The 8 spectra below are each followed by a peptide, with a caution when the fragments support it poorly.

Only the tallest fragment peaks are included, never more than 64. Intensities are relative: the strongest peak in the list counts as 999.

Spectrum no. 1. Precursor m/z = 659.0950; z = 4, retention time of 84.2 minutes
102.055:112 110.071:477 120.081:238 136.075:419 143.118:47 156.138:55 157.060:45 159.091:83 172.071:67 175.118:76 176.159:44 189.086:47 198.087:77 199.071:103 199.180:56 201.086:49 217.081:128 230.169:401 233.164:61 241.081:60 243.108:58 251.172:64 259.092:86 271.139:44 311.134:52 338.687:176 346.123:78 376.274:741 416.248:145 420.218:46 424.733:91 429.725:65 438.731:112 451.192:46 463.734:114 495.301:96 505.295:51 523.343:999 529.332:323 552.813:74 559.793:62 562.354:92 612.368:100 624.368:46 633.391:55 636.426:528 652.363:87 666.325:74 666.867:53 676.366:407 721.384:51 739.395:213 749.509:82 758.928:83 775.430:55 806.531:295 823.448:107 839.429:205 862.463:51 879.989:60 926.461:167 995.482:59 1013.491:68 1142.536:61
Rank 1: [+229.1629]-WIM[+15.9949]YSSEEAGSAGNVGIIFK[+229.1629] (prob. 99%)
Modifications: a TMT 6/10/11-plex tag on the N-terminus, oxidation on M3 and a TMT 6/10/11-plex tag on K20; Monoisotopic mass: 2632.3613 Da; Neutral mass: 2632.351 Da; Residues whose order the peaks leave open: E8-V15
Fragment annotation:
376.274 → y1+
523.343 → y2+
636.426 → y3+
749.509 → y4+
806.531 → y5+
416.248 → b1+
529.332 → b2+
676.366 → b3+
839.429 → b4+
926.461 → b5+
1013.491 → b6+
1142.536 → b7+
612.368 → b3-CH4SO+
775.430 → b4-CH4SO+
862.463 → b5-CH4SO+
995.482 → b6-H2O+
172.071 → int(GN)
189.086 → int(SE-CO)
199.071 → int(SE-H2O)
201.086 → int(EA)
217.081 → int(SE)
241.081 → int(EE-H2O)
243.108 → int(AGN)
259.092 → int(EE)
271.139 → int(GNV)
346.123 → int(SEE)
102.055 → immonium E
120.081 → immonium F
136.075 → immonium Y
159.091 → immonium W
230.169 → intact tag

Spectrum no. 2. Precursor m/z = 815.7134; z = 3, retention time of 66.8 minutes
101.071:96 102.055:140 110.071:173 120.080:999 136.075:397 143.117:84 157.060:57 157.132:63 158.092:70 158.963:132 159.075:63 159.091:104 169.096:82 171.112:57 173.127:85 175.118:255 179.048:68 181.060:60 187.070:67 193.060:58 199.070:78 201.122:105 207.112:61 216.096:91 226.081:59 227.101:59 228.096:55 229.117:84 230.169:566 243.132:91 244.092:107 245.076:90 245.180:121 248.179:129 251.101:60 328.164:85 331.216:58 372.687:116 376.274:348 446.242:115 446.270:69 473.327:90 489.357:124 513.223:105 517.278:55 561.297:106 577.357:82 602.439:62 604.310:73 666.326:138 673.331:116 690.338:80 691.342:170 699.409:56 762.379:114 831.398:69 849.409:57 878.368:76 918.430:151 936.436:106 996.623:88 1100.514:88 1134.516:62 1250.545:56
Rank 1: [+229.1629]-TDASSASSFLDSDELERTGID (prob. 99%)
Modifications: a TMT 6/10/11-plex tag on the N-terminus; Monoisotopic mass: 2444.1394 Da; Neutral mass: 2444.118 Da; Residues whose order the peaks leave open: F9-D11, S12-L15, R17-D21
Fragment annotation:
561.297 → y5+
690.338 → y6+
1134.516 → y10+
331.216 → b1+
446.242 → b2+
517.278 → b3+
604.310 → b4+
691.342 → b5+
762.379 → b6+
849.409 → b7+
936.436 → b8+
229.117 → y2-H2O+
673.331 → b5-H2O+
831.398 → b7-H2O+
918.430 → b8-H2O+
102.055 → immonium E
120.080 → immonium F
230.169 → intact tag

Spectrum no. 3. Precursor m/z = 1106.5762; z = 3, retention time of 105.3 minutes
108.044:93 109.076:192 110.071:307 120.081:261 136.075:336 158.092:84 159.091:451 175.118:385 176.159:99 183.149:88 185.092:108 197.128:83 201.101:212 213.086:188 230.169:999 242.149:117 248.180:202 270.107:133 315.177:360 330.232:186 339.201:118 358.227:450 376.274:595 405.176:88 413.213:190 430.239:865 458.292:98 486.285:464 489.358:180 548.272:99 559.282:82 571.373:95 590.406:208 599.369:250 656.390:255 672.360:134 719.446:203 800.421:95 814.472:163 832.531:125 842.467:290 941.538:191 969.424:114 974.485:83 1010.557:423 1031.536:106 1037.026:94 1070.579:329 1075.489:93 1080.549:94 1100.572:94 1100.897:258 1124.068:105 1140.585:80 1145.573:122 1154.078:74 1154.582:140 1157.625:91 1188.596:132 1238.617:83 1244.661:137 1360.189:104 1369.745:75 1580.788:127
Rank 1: [+229.1629]-QQLGWVEWLQYSFPLQLEPSAR[+14.0157]GWR (prob. 25%); or [+229.1629]-QQLGWVEWLQYSFPLQLE[+14.0157]PSARGWR (prob. 10%)
Too few site-determining ions to place the modification firmly.
Neutral mass: 3316.707 Da
Fragment annotation for the leading candidate:
175.118 → y1+
1031.536 → y17++
1360.189 → y22++
358.227 → b1+
486.285 → b2+
599.369 → b3+
656.390 → b4+
842.467 → b5+
941.538 → b6+
1070.579 → b7+
1369.745 → b9+
158.092 → y1-NH3+
201.101 → y3-NH3++
330.232 → a1+
458.292 → a2+
571.373 → a3+
814.472 → a5+
1100.572 → p-H2O+++
1100.897 → p-NH3+++
339.201 → int(PLQ)
120.081 → immonium F
136.075 → immonium Y
159.091 → immonium W
230.169 → intact tag

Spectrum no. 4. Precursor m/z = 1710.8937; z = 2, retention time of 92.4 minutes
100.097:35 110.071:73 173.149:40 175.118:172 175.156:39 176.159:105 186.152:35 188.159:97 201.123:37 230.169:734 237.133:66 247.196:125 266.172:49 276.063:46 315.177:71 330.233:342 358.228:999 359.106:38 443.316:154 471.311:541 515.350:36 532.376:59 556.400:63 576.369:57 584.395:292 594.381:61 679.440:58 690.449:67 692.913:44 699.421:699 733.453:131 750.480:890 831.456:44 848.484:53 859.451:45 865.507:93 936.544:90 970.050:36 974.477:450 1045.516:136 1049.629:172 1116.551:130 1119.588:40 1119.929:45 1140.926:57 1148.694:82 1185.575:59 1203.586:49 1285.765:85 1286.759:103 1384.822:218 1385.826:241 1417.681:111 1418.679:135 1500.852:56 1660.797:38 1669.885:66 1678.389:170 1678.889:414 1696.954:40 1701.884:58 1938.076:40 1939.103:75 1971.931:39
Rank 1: [+229.1629]-QLLDC[+57.0215]DAASVDLEM[+15.9949]IDVHVLADAFK[+229.1629]R isolated at M+2 (prob. 99%)
Modifications: a TMT 6/10/11-plex tag on the N-terminus, carbamidomethylation on C5, oxidation on M14 and a TMT 6/10/11-plex tag on K25; Monoisotopic mass: 3417.7678 Da; Neutral mass: 3419.773 Da (M+2 peak); Residues whose order the peaks leave open: V10-D11, L12-D16
Fragment annotation:
175.118 → y1+
532.376 → y2+
679.440 → y3+
750.480 → y4+
865.507 → y5+
936.544 → y6+
1049.629 → y7+
1148.694 → y8+
1285.765 → y9+
1384.822 → y10+
358.228 → b1+
471.311 → b2+
584.395 → b3+
699.421 → b4+
859.451 → b5+
974.477 → b6+
1045.516 → b7+
1116.551 → b8+
1203.586 → b9+
1417.681 → b11+
1185.575 → b19++
515.350 → y2-NH3+
733.453 → y4-NH3+
848.484 → y5-NH3+
330.233 → a1+
443.316 → a2+
556.400 → a3+
831.456 → a5+
237.133 → int(VH)
276.063 → int(DC[+57.0215])
576.369 → int(AFK[+229.1629])
110.071 → immonium H
230.169 → intact tag
1286.759 → y9+ isotope
1385.826 → y10+ isotope
1418.679 → b11+ isotope

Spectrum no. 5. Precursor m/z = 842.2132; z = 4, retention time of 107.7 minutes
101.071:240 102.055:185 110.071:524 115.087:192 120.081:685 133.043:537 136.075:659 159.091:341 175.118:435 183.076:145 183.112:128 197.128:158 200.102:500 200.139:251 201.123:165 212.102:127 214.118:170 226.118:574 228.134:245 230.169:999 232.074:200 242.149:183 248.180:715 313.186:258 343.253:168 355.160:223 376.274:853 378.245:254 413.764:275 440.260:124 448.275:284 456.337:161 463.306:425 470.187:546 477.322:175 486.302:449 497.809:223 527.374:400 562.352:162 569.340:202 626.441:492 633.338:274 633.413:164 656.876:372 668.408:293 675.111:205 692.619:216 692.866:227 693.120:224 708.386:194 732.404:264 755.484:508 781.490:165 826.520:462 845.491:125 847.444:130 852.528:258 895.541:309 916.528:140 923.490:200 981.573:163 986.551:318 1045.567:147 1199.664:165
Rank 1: [+229.1629]-LLAVEAC[+57.0215]VNIAQLLPQEDLEALVM[+15.9949]PTLR isolated at M+1 (prob. 95%)
Modifications: a TMT 6/10/11-plex tag on the N-terminus, carbamidomethylation on C7 and oxidation on M24; Monoisotopic mass: 3363.8349 Da; Neutral mass: 3364.824 Da (M+1 peak); Residues whose order the peaks leave open: V8-N9, I10-L19, P25-L27
Fragment annotation:
175.118 → y1+
486.302 → y4+
633.338 → y5+
732.404 → y6+
845.491 → y7+
916.528 → y8+
1045.567 → y9+
343.253 → b1+
456.337 → b2+
527.374 → b3+
626.441 → b4+
755.484 → b5+
826.520 → b6+
986.551 → b7+
1199.664 → b9+
569.340 → y5-CH4SO+
668.408 → y6-CH4SO+
781.490 → y7-CH4SO+
852.528 → y8-CH4SO+
981.573 → y9-CH4SO+
313.186 → int(IAQ)
355.160 → int(PQE)
470.187 → int(PQED)
101.071 → immonium Q
102.055 → immonium E
133.043 → immonium C(cam)
230.169 → intact tag

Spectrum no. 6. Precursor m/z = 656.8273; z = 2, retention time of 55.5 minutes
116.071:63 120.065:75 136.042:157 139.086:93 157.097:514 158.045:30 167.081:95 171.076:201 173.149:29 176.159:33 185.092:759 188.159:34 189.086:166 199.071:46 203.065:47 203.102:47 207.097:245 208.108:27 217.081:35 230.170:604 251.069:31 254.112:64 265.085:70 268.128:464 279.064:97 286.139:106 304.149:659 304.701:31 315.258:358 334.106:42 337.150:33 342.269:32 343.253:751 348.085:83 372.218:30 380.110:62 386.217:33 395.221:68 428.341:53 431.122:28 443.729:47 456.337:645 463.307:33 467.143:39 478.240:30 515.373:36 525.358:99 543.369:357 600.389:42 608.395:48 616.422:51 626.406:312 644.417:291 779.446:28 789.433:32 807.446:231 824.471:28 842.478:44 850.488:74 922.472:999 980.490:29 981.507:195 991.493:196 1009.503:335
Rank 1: [+229.1629]-ILSTM[+31.9898]DSPST (prob. 90%)
Modifications: a TMT 6/10/11-plex tag on the N-terminus and dioxidation on M5; Monoisotopic mass: 1311.6431 Da; Neutral mass: 1311.640 Da; Residues whose order the peaks leave open: none
Fragment annotation:
120.065 → y1+
207.097 → y2+
304.149 → y3+
343.253 → b1+
456.337 → b2+
543.369 → b3+
644.417 → b4+
807.446 → b5+
922.472 → b6+
1009.503 → b7+
189.086 → y2-H2O+
286.139 → y3-H2O+
525.358 → b3-H2O+
626.406 → b4-H2O+
789.433 → b5-H2O+
991.493 → b7-H2O+
315.258 → a1+
428.341 → a2+
515.373 → a3+
616.422 → a4+
779.446 → a5+
981.507 → a7+
157.097 → int(SP-CO)
167.081 → int(SP-H2O)
185.092 → int(SP)
203.065 → int(DS)
251.069 → int(M[+31.9898]D-CO)
265.085 → int(TM[+31.9898])
279.064 → int(M[+31.9898]D)
380.110 → int(TM[+31.9898]D)
467.143 → int(STM[+31.9898]D)
230.170 → intact tag

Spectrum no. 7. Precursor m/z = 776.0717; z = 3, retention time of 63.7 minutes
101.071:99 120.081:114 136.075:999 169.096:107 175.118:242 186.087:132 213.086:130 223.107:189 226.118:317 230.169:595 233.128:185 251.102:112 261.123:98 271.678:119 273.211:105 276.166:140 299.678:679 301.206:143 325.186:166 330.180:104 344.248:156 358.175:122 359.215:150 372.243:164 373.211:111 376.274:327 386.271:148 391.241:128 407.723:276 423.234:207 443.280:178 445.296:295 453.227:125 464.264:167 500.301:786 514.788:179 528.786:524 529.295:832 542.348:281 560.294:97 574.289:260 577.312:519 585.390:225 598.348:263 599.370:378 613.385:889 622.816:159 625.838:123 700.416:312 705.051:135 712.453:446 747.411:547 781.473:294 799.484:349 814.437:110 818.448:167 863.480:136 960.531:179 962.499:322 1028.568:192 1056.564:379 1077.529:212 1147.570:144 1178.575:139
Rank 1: [+229.1629]-AAAGIVSYGQTDGSAPQVFTR isolated at M+1 (prob. 99%)
Modifications: a TMT 6/10/11-plex tag on the N-terminus; Monoisotopic mass: 2324.1964 Da; Neutral mass: 2325.193 Da (M+1 peak); Residues whose order the peaks leave open: Y8-Q10, G13-S14, P16-V18
Fragment annotation:
175.118 → y1+
276.166 → y2+
423.234 → y3+
747.411 → y6+
818.448 → y7+
962.499 → y9+
1077.529 → y10+
1178.575 → y11+
301.206 → b1+
372.243 → b2+
443.280 → b3+
500.301 → b4+
613.385 → b5+
712.453 → b6+
799.484 → b7+
781.473 → b7-H2O+
273.211 → a1+
344.248 → a2+
585.390 → a5+
325.186 → int(PQV)
101.071 → immonium Q
120.081 → immonium F
136.075 → immonium Y
230.169 → intact tag

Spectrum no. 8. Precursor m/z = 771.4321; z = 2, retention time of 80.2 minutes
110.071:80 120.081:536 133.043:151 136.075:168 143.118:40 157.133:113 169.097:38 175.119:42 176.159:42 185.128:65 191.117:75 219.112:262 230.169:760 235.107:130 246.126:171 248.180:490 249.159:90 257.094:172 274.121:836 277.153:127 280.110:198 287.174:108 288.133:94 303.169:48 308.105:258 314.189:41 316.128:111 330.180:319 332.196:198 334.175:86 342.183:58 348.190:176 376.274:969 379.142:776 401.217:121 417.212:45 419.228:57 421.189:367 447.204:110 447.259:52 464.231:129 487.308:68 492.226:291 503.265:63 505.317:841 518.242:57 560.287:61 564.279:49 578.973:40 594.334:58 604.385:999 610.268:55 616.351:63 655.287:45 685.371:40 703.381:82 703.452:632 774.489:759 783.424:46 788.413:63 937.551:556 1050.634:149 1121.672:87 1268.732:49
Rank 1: LC[+57.0215]FALYAVVEK[+229.1629] (prob. 99%)
Modifications: carbamidomethylation on C2 and a TMT 6/10/11-plex tag on K11; Monoisotopic mass: 1540.8526 Da; Neutral mass: 1540.850 Da; Residues whose order the peaks leave open: L1-C2
Fragment annotation:
376.274 → y1+
505.317 → y2+
604.385 → y3+
703.452 → y4+
774.489 → y5+
937.551 → y6+
1050.634 → y7+
1121.672 → y8+
1268.732 → y9+
274.121 → b2+
421.189 → b3+
492.226 → b4+
487.308 → y2-H2O+
246.126 → a2+
464.231 → a4+
157.133 → int(AL-CO)
185.128 → int(AL)
191.117 → int(FA-CO)
219.112 → int(FA)
235.107 → int(YA)
249.159 → int(LY-CO)
277.153 → int(LY)
280.110 → int(C[+57.0215]F-CO)
308.105 → int(C[+57.0215]F)
332.196 → int(FAL)
334.175 → int(YAV)
348.190 → int(ALY)
379.142 → int(C[+57.0215]FA)
419.228 → int(ALYA)
447.259 → int(LYAV)
120.081 → immonium F
133.043 → immonium C(cam)
136.075 → immonium Y
230.169 → intact tag

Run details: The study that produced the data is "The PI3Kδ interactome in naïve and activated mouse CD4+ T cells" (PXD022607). Sample from Mus musculus. Conditions of this sample: material: CD4+ T cell blasts; extract: streptavidin affinity purification; mixed: p110δ-AviTag vs control pull-down, unstimulated vs TCR-stimulated. For digestion, trypsin was used. Instrument: Q Exactive Plus (fragmentation by HCD).